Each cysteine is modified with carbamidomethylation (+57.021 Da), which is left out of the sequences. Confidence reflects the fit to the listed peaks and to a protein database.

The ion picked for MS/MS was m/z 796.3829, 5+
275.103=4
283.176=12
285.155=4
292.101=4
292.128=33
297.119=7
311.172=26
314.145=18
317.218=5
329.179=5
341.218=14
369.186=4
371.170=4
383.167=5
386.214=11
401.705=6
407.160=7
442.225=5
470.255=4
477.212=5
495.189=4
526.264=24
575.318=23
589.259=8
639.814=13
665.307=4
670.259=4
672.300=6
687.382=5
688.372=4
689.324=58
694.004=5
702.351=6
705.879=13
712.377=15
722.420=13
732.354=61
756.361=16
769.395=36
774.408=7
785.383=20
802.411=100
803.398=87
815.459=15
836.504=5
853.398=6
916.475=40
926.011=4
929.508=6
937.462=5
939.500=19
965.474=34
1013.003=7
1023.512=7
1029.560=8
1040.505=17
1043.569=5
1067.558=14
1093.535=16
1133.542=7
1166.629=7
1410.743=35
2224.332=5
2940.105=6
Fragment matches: y_5 at 575.318, y_6 at 712.377, y_7 at 769.395, y_9 at 939.500, y_9++ at 470.255, y_10 at 1067.558, y_11 at 1166.629, y_13 at 1410.743, y_13++ at 705.879, y_14++ at 774.408, y_19++ at 1040.505, y_19+++ at 694.004, y_20++ at 1133.542, internal QSI-H2O at 311.172, internal QNA at 314.145, internal QSI at 329.179, internal YQNA at 477.212
Putative IDs:
1. [Acetyl]-M[Oxidation]QVSQYLYQNAQSIWGDCISHPFVQGIGHGTLER, fairly high
Precursor error: +3.9 ppm
Observed mass: 3976.878 Da
Residues whose order the peaks leave open: M1-I14, G16-S20, P22-F23, G26-I27, G30-R34
Likely co-fragmented peptide: GLNEYAPFNTHVLEISLTPNR, 3+, precursor 795.74. Ions: b_3 at 285.155, y_3 at 386.214, y_6 at 687.382, y_8 at 929.508

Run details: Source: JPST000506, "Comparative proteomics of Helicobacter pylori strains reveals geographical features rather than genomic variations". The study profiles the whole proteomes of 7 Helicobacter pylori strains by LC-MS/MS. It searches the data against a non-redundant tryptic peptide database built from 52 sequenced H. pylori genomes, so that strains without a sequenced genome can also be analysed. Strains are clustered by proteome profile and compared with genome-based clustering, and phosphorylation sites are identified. Recorded for this sample: organism: Helicobacter pylori. The enzyme used for digestion was trypsin.